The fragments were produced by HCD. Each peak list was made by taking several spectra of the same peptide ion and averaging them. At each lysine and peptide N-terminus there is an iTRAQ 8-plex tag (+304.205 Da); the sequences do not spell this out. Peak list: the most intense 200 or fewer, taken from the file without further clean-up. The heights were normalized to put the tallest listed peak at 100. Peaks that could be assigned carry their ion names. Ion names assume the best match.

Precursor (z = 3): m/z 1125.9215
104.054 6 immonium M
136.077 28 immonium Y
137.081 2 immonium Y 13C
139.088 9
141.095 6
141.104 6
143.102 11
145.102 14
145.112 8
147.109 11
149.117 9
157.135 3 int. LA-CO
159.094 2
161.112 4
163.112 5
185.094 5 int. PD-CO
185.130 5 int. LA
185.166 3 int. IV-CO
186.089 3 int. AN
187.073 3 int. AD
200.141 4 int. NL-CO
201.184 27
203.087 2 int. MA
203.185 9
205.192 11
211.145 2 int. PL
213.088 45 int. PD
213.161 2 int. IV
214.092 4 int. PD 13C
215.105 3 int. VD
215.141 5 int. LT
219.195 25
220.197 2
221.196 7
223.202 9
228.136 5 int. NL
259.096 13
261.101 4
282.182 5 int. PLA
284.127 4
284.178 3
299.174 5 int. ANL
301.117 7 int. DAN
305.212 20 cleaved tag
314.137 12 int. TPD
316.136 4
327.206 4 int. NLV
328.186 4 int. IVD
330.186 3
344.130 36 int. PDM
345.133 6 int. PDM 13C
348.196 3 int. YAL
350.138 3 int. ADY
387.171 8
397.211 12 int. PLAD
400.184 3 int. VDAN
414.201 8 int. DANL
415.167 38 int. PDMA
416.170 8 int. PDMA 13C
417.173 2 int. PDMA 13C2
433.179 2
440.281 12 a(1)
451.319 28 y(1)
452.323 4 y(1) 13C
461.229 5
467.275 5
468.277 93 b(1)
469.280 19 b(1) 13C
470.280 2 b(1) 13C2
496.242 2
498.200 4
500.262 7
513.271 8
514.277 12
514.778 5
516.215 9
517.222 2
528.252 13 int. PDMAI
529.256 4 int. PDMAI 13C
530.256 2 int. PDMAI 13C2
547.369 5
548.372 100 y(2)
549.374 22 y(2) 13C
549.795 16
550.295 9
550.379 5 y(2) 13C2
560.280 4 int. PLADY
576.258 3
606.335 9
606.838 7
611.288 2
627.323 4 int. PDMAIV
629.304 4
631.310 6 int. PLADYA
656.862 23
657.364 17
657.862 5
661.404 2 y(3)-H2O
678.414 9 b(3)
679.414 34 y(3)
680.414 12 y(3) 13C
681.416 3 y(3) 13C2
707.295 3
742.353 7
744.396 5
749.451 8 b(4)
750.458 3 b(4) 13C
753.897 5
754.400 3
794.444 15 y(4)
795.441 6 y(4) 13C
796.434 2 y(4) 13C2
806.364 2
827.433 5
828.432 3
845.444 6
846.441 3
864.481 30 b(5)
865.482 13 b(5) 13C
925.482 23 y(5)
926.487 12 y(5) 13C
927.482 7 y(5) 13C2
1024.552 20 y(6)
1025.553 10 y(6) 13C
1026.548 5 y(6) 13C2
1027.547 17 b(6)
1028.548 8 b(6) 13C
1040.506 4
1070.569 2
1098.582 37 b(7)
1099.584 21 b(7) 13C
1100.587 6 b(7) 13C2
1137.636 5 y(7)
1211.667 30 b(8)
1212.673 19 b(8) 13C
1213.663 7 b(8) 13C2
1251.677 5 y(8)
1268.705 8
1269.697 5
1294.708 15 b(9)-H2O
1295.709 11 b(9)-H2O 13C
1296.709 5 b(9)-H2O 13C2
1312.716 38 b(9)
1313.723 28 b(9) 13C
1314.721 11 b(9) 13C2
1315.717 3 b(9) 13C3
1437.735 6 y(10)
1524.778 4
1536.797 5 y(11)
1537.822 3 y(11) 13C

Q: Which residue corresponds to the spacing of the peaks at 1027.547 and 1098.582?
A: The difference is 71.035, which corresponds to alanine (A), residue mass 71.037.

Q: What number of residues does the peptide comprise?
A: 25 amino acid residues.

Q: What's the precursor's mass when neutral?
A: 3374.743 Da = 3 × (m/z − 1.00728).

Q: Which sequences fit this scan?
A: YPLADYALTPDMAIVDANLVMDMPK [confident, 99%]

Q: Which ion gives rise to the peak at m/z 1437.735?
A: The ion y(10) gives the peak at m/z 1437.735; it corresponds to the last 10 residues (DANLVMDMPK), charge 1+.

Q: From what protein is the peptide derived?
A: Bifunctional aldehyde-alcohol dehydrogenase AdhE (adhE, P0A9Q7), residues 620 to 644.